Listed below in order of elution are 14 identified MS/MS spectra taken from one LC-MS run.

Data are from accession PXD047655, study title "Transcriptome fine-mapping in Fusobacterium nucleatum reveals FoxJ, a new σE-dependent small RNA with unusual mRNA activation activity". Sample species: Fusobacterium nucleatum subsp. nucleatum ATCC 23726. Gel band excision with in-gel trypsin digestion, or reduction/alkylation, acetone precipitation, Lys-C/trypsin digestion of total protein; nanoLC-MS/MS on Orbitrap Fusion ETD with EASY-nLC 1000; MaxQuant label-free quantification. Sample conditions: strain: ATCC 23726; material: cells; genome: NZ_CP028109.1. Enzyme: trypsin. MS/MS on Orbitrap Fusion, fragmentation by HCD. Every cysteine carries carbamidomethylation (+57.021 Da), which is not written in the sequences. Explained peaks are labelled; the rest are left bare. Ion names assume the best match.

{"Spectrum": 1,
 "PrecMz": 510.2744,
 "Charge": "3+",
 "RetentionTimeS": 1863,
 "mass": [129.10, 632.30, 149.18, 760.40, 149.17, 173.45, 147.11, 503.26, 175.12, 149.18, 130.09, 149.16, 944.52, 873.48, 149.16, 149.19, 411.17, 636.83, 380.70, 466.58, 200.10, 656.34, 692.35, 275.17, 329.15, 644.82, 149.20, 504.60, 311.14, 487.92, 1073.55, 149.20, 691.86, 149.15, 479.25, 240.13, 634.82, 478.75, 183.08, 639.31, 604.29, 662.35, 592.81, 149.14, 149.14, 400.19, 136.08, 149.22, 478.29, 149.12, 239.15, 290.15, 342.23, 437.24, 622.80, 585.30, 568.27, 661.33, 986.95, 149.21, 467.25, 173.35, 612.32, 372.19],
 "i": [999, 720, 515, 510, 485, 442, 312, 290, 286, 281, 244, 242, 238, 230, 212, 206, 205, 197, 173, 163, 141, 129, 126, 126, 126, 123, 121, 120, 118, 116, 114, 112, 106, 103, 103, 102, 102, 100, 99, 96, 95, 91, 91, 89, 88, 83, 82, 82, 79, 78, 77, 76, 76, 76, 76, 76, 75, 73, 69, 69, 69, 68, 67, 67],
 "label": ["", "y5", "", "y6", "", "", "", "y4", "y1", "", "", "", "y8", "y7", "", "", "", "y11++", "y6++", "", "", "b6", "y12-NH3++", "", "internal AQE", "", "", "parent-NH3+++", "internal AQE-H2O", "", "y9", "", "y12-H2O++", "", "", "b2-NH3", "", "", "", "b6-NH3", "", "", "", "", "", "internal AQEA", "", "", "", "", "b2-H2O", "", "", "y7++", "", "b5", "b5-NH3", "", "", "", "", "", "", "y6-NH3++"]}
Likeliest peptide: KQAQEAIKEQAER
Conf.: 99%
Lower-ranked matches: nothing close
Mass error: +0.6 ppm; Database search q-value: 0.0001; From protein: Small ribosomal subunit protein uS2 (rpsB, Q8RIH7)

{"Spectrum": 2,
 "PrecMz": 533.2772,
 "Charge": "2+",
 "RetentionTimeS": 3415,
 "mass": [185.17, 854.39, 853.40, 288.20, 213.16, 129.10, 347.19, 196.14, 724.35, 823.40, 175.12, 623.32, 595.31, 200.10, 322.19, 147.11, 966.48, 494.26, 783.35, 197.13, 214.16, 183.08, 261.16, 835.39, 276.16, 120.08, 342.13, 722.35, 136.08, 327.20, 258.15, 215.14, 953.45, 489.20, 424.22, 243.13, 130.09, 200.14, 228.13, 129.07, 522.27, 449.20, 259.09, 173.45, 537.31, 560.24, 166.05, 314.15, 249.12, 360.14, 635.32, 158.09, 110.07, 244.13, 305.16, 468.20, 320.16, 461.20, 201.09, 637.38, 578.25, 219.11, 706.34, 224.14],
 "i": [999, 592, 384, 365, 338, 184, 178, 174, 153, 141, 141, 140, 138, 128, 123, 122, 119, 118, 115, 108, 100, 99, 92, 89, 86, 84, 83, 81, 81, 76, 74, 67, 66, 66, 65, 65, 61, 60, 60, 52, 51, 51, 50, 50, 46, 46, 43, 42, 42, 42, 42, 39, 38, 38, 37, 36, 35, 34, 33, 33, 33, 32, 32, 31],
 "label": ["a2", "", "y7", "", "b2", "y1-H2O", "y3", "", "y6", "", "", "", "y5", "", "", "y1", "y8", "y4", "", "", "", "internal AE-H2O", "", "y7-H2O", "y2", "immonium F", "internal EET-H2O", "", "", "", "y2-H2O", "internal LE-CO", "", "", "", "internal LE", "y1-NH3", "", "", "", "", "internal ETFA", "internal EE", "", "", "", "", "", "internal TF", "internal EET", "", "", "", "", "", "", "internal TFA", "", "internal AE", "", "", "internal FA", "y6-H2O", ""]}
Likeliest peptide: VLEETFAEK
Conf.: 99%
Lower-ranked matches: nothing close
Mass error: +0.8 ppm; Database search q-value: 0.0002; From protein: Ribosomal protein L11 methyltransferase (prmA, Q8R6G7)

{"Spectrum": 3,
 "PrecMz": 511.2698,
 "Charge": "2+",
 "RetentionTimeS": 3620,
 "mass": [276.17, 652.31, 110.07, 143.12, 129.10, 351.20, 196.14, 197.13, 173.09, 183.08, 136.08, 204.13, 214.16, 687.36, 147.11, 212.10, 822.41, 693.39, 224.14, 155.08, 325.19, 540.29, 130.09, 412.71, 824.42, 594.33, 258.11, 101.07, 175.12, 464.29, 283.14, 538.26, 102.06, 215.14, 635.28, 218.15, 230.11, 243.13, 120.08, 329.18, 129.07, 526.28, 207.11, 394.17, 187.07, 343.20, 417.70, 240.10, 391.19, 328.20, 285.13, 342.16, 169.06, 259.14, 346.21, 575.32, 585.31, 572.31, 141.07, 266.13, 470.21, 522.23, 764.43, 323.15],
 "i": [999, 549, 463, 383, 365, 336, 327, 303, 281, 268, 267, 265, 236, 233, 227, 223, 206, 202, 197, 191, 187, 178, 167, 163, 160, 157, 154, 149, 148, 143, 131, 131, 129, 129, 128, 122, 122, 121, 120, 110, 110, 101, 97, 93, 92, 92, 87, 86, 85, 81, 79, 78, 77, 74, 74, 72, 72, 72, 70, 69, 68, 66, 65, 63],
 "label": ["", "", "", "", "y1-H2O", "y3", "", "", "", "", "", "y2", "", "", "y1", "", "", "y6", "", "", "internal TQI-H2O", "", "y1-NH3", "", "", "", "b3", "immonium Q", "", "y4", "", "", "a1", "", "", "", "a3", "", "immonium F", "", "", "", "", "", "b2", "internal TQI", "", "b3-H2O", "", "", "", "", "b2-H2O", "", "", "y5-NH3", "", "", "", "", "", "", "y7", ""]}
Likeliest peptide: EGAATQIFGK
Conf.: 99%
Lower-ranked matches: nothing close
Mass error: +1.0 ppm; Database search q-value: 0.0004; From protein: tRNA-2-methylthio-N(6)-dimethylallyladenosine synthase (miaB, Q8RG43)

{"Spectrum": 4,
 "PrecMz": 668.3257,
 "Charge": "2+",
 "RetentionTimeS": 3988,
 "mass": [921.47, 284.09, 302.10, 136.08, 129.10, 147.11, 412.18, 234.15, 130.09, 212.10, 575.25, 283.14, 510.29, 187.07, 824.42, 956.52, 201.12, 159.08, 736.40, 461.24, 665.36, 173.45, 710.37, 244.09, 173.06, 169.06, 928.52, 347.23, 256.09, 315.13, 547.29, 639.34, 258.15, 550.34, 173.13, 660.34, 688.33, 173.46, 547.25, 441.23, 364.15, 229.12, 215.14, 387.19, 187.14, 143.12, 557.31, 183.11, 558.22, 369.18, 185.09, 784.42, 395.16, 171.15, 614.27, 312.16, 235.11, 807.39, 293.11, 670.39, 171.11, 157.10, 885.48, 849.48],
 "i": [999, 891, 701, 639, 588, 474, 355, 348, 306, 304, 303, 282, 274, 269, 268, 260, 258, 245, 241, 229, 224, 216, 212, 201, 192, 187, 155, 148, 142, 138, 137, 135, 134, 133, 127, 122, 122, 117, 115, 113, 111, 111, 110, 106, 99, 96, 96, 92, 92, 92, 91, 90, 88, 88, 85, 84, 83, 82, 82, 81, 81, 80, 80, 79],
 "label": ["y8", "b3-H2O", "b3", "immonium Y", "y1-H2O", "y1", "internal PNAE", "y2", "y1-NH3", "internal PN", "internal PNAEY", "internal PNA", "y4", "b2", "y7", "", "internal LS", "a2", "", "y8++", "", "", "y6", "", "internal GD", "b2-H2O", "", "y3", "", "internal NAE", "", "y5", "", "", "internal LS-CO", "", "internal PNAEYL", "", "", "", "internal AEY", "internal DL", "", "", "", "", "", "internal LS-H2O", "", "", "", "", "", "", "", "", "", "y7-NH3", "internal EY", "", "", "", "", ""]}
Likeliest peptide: EGDLPNAEYLSK
Conf.: 99%
Lower-ranked matches: nothing close
Mass error: +1.1 ppm; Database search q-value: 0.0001; From protein: DegT/DnrJ/EryC1/StrS aminotransferase family protein (degT, D5RFH1)

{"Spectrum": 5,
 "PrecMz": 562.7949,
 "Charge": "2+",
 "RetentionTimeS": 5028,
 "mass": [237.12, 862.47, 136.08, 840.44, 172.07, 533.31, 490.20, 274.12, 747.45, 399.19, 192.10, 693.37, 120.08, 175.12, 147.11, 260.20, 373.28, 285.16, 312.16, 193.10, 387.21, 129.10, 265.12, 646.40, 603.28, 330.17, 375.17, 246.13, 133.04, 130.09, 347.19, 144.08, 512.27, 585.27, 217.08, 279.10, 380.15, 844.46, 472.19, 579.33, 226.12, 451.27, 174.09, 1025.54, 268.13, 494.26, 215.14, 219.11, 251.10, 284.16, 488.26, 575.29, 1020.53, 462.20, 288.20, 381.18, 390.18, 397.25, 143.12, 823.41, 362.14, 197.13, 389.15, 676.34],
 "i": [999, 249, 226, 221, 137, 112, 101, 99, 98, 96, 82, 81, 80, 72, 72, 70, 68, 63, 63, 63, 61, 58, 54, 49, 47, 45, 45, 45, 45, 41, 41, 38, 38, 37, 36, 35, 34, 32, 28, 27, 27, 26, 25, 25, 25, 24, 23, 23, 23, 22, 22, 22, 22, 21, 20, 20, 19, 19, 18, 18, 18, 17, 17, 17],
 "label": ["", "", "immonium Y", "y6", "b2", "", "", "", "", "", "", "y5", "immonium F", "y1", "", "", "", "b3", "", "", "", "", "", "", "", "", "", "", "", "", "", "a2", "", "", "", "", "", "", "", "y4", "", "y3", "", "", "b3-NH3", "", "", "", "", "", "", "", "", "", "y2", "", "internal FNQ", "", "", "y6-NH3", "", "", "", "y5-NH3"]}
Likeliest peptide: NGIFNQYLR
Conf.: 99%
Lower-ranked matches: nothing close
Mass error: -2.0 ppm; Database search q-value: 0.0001; From protein: Alpha-1,4 glucan phosphorylase (glgP, D5RDL7)

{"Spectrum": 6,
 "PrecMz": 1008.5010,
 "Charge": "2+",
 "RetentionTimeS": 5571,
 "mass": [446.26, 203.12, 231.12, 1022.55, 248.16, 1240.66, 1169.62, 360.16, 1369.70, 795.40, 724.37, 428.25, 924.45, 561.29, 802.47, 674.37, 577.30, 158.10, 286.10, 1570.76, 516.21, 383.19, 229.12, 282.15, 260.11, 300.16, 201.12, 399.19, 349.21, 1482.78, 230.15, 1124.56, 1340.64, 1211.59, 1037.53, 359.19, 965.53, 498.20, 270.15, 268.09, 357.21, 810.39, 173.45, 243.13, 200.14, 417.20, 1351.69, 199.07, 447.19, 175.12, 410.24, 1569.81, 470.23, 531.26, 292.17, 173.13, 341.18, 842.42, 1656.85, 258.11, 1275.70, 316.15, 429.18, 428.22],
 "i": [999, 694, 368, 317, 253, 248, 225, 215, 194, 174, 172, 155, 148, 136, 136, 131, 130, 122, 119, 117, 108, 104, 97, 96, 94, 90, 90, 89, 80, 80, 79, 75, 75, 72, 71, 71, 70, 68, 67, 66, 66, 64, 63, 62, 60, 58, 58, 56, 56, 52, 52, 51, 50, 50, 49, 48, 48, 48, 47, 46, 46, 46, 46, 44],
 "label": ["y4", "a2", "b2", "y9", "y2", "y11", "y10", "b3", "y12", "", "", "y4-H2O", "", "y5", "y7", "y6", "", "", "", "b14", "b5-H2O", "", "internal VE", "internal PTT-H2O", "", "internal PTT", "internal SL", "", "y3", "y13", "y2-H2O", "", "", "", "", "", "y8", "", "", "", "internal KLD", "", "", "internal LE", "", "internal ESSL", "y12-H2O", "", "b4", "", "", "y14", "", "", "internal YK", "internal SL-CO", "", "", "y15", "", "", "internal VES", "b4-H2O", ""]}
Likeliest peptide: MVESSLEAFGYKLDPTTK
Conf.: 99%
Lower-ranked matches: nothing close
Mass error: -2.3 ppm; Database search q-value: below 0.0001; From protein: Formate acetyltransferase (pflB, D5RDZ7)

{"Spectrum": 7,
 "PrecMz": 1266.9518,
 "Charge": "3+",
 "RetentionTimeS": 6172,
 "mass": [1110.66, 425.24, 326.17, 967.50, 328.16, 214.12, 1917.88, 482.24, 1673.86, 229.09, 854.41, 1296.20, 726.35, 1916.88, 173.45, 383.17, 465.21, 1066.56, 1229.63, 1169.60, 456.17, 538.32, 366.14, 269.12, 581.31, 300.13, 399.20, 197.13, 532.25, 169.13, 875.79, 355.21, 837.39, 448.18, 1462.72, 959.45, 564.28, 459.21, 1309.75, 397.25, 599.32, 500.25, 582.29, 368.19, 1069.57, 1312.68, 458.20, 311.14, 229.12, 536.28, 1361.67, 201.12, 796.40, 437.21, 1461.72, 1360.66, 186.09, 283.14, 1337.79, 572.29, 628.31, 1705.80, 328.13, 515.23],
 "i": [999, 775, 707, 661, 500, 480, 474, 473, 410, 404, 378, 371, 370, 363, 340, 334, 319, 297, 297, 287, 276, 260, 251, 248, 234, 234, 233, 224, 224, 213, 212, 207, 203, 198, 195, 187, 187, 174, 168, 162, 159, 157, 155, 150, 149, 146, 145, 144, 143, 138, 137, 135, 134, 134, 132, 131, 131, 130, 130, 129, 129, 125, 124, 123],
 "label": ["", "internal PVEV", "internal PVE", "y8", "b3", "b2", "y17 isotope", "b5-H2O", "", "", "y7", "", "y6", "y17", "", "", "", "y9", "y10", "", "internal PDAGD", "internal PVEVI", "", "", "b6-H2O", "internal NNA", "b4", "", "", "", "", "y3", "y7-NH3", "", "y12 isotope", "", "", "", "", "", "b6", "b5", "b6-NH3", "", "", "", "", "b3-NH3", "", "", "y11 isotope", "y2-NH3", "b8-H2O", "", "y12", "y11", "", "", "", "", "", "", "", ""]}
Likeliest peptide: VNNATVSQPVEVIGFNNVPDAGDTMYVIQNEQHAK
Conf.: 90%
Lower-ranked matches: nothing close
Mass error: +0.4 ppm; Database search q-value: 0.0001; From protein: Translation initiation factor IF-2 (infB, Q8R5Z1)

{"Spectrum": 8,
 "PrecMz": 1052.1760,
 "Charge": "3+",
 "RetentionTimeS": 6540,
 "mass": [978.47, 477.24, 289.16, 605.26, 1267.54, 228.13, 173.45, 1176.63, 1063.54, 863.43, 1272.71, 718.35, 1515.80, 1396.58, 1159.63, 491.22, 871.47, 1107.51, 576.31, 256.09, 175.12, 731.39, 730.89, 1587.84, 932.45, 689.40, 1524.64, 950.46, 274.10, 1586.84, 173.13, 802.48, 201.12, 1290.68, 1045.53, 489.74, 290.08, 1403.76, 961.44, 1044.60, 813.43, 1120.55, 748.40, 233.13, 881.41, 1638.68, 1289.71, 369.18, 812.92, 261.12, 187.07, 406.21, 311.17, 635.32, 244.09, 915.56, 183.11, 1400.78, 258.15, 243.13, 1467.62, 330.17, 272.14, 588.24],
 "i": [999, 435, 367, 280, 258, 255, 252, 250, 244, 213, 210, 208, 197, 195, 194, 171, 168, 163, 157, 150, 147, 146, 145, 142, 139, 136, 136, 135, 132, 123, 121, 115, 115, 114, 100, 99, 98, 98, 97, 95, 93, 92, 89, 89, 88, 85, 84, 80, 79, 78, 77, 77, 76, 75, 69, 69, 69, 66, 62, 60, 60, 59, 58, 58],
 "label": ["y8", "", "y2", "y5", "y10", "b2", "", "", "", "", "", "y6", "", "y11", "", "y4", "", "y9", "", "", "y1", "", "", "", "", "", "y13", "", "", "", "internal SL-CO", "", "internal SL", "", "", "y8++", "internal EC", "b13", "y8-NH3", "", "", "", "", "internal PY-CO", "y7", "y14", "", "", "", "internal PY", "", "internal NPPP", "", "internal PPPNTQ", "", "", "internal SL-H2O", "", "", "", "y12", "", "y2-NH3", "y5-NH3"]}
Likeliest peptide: LNPPPNTQLDSLILNGAECEPYLNSDNR
Conf.: 99%
Lower-ranked matches: nothing close
Mass error: +0.8 ppm; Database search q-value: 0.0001; From protein: Ion-translocating oxidoreductase complex subunit C (rnfC, D5RF80)

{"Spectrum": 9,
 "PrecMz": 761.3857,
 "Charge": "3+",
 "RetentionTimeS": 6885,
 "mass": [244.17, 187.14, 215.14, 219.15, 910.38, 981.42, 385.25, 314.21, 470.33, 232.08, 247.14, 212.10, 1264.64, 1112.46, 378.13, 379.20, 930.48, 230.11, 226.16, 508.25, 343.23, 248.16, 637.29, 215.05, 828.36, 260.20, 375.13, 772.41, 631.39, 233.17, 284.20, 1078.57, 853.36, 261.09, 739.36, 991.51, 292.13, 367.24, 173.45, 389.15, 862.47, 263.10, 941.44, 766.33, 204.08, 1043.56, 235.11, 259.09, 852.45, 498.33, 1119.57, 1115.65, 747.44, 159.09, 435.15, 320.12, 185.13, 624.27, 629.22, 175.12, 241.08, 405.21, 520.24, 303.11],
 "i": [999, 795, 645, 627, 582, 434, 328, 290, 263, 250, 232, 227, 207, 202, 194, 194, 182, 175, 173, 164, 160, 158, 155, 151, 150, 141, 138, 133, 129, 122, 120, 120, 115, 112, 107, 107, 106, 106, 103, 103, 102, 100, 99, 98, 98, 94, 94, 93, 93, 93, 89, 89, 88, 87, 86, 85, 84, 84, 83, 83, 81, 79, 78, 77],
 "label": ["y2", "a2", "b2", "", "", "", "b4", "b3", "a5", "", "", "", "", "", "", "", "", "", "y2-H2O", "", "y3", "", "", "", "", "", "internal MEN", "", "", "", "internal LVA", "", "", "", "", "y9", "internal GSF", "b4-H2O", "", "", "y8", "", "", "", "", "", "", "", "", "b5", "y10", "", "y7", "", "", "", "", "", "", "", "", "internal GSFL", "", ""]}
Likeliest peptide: TLVAIMENYQQEDGSFLVPK
Conf.: 99%
Lower-ranked matches: nothing close
Mass error: +2.3 ppm; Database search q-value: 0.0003; From protein: Serine--tRNA ligase (serS, Q8RH11)
Further peaks fit a co-eluting peptide: FVFDDFGLTQMAGSEEEMTK (3+), giving 247.14 -> b2, 248.16 -> y2, 379.20 -> y3, 508.25 -> y4, 624.27 -> b5, 637.29 -> y5, 766.33 -> y6, 828.36 -> b7, 853.36 -> y7, 910.38 -> y8, 941.44 -> b8, 981.42 -> y9, 1112.46 -> y10

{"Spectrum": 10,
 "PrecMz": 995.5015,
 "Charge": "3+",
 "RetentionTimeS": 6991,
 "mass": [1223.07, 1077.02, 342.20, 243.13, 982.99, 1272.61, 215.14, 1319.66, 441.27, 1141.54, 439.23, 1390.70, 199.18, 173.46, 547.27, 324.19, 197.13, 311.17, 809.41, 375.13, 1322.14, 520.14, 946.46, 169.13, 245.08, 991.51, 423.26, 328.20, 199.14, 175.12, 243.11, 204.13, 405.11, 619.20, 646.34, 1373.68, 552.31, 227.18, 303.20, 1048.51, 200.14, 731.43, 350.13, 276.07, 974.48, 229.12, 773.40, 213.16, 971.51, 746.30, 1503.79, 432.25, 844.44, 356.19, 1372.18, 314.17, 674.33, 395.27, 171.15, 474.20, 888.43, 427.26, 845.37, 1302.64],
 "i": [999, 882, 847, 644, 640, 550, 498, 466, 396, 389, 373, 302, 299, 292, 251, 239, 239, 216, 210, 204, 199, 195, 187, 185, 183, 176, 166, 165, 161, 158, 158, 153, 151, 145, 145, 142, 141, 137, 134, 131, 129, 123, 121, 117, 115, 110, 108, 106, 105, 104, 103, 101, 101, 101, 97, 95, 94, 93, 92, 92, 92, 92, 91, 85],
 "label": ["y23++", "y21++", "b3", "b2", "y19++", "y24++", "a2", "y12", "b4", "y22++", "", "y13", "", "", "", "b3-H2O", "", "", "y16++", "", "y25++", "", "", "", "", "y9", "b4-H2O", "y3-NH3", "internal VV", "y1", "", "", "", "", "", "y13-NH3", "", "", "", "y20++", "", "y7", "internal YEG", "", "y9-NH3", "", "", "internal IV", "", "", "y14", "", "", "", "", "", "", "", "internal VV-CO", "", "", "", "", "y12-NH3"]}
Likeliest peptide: EIVVVYEGMPSYGGLAGRDMEAMAIGLR
Conf.: 90%
Lower-ranked matches: nothing close
Mass error: +7.4 ppm; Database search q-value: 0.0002; From protein: Tyrosine phenol-lyase (tpl, Q8RHM6)

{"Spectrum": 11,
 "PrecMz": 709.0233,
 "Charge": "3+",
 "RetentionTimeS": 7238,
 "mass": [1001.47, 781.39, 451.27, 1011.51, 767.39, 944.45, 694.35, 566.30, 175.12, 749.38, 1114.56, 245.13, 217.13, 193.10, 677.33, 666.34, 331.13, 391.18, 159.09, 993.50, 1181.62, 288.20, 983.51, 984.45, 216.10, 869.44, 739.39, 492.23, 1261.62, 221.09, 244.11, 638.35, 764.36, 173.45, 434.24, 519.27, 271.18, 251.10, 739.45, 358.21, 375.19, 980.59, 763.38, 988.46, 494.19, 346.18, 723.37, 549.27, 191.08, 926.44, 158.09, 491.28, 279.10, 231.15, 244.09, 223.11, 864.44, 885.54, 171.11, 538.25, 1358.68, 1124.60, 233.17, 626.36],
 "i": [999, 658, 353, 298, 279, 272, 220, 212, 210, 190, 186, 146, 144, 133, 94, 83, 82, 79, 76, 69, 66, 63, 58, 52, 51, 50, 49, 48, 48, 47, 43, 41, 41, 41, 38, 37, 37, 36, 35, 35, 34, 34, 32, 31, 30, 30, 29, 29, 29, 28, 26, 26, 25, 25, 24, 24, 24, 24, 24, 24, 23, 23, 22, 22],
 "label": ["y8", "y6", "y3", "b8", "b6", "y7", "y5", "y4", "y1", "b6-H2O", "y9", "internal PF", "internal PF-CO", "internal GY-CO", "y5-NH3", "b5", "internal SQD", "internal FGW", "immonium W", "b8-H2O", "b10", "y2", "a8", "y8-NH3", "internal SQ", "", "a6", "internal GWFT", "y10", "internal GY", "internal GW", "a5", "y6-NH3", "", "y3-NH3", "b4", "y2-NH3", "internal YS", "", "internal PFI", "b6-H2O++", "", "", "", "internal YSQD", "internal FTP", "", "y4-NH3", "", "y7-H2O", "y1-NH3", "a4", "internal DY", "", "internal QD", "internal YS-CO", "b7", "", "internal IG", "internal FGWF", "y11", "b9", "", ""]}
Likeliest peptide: KFGWFTPFIGYSQDYLR
Conf.: 99%
Lower-ranked matches: nothing close
Mass error: +0.6 ppm; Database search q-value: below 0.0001; From protein: Autotransporter beta-domain protein (HMPREF0397_2106, D5RFX1)

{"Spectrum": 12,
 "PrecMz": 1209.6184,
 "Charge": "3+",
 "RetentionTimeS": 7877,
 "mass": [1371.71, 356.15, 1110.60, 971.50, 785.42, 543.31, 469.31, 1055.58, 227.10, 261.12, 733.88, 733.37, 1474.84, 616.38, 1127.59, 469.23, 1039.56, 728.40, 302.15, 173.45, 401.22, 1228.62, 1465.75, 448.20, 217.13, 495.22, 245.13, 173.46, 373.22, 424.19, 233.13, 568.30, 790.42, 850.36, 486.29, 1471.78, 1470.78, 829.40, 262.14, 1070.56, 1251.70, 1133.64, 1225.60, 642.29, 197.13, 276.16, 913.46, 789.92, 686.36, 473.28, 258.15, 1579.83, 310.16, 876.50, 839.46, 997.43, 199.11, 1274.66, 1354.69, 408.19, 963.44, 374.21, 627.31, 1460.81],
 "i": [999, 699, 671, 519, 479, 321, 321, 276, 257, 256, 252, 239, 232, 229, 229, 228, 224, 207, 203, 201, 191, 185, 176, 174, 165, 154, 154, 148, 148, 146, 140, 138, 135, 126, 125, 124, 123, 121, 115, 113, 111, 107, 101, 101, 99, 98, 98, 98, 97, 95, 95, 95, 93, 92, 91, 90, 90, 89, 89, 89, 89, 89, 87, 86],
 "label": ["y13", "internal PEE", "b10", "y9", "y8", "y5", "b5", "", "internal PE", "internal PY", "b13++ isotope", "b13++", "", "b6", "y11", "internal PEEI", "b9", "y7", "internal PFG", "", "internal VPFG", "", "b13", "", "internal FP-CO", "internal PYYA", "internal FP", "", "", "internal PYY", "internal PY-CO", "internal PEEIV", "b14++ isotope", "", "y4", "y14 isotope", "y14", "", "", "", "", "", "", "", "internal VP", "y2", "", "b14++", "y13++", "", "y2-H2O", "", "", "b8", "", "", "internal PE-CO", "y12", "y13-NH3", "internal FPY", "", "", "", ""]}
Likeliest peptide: KAVGIFPYYAPEEIVYAGGMVPFGVWGGQGPIEK
Conf.: 99%
Lower-ranked matches: nothing close
Mass error: +0.4 ppm; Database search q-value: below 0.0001; From protein: 2-hydroxyglutaryl-CoA dehydratase D-component (hgdB, D5RC19)

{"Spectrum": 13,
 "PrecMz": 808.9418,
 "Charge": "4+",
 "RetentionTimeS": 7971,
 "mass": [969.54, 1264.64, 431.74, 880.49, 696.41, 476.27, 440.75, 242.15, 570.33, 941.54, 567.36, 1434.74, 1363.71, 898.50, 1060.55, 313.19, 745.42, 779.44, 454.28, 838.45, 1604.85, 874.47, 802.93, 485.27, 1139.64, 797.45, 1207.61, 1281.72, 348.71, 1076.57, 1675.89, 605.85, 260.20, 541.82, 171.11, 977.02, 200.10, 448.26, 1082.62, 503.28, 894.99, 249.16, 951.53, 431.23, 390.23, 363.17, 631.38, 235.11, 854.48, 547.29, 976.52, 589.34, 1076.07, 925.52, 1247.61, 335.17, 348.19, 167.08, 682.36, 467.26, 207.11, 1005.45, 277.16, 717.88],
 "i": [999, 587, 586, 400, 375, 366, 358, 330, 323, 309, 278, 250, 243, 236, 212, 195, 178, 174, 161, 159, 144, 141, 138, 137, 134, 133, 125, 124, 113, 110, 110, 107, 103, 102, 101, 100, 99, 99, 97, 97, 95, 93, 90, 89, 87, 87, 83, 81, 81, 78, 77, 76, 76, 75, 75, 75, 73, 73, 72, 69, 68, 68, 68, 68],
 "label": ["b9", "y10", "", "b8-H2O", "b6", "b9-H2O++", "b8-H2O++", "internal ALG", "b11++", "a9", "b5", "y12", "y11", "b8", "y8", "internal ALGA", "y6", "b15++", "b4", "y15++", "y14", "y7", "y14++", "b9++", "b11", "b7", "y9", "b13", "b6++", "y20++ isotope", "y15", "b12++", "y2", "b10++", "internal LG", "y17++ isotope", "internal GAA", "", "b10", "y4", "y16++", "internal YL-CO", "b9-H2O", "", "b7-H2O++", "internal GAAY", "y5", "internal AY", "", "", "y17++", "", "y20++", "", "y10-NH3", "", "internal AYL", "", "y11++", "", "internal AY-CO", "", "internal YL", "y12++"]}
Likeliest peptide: RPTVLETTALGAAYLAGLAVGFWENKNEIK
Conf.: 99%
Lower-ranked matches: nothing close
Mass error: +2.7 ppm; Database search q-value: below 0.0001; From protein: Glycerol kinase (glpK, Q8RHZ9)

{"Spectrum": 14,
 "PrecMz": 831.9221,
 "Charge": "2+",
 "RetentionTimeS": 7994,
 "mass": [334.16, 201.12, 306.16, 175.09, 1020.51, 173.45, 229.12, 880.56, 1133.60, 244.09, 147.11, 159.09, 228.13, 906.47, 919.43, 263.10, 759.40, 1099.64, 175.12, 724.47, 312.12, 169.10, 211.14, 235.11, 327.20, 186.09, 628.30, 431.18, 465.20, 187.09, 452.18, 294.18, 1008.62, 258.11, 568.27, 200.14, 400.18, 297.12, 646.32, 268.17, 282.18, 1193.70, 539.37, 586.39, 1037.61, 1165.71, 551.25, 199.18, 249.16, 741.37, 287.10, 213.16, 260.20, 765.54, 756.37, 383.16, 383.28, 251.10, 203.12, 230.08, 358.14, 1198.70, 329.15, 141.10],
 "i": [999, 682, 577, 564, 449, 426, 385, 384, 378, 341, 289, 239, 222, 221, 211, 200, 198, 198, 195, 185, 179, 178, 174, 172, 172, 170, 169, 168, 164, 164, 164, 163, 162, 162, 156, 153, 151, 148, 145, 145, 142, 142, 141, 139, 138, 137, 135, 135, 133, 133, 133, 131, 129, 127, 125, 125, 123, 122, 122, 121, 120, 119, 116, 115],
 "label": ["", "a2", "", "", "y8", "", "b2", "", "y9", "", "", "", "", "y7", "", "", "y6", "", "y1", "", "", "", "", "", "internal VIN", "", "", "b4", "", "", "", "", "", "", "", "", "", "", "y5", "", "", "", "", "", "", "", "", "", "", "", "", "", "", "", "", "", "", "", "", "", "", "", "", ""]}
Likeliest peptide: DISDVINFIENEVR
Conf.: 99%
Lower-ranked matches: nothing close
Mass error: +2.2 ppm; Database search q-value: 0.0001; From protein: Mg chelatase-like protein (comM, D5RF98)
Further peaks fit a co-eluting peptide: QAEASVLFDFADYIYSNNFFK (3+), giving 147.11 -> y1, 294.18 -> y2, 329.15 -> b3, 400.18 -> b4, 756.37 -> y6, 919.43 -> y7